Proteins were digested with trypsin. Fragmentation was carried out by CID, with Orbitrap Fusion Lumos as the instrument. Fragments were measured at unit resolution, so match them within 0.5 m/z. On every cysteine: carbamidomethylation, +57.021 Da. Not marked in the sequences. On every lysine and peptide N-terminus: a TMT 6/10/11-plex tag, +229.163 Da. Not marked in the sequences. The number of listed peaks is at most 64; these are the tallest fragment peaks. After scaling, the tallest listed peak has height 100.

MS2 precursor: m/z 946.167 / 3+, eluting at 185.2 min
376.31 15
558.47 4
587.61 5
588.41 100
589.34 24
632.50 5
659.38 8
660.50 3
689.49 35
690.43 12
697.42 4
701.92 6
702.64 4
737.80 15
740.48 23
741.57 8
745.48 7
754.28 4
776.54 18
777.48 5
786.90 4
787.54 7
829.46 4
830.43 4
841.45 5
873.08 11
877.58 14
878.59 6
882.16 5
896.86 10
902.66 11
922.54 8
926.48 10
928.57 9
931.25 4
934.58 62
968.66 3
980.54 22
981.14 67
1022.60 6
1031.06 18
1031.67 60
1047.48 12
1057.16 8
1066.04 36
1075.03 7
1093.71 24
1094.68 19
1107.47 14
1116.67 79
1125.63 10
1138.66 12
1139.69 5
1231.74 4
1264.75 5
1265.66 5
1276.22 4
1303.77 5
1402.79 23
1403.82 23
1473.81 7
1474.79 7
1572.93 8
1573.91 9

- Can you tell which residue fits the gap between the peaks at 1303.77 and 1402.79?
  Difference 99.02, in line with valine (V) (residue mass 99.07).

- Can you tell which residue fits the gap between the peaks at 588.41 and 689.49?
  For a gap of 101.08, the match is threonine (T), with residue mass 101.05.

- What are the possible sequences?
  ISSSSCELPLVAVCQVTSTPDK
Confidence in the match: 99%

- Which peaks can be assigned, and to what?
  588.41: y3+, 689.49: y4+, 1093.71: b8+, 589.34: y3+ 13C, 1402.79: b11+, 1403.82: b11+ 13C, 980.54: b7+, 1094.68: b8+ 13C, 1031.06: b17++, 776.54: y5+, 376.31: y1+, 737.80: b12++, 877.58: y6+, 690.43: y4+ 13C, 1573.91: b13+ 13C, 1572.93: b13+, 1473.81: b12+, 1474.79: b12+ 13C, 878.59: y6+ 13C, 701.92: b11++, 777.48: y5+ 13C, 1303.77: b10+, 1264.75: y9+, 931.25: b15++

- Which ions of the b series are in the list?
  b7, b8, b10, b11, b12, b13, b15 and b17.

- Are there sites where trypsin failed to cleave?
  No missed cleavages.

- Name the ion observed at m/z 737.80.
  The peak at m/z 737.80 is the ion b12++, which here means the first 12 residues (ISSSSCELPLVA), charge 2+.

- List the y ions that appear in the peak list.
  y1, y3, y4, y5, y6 and y9.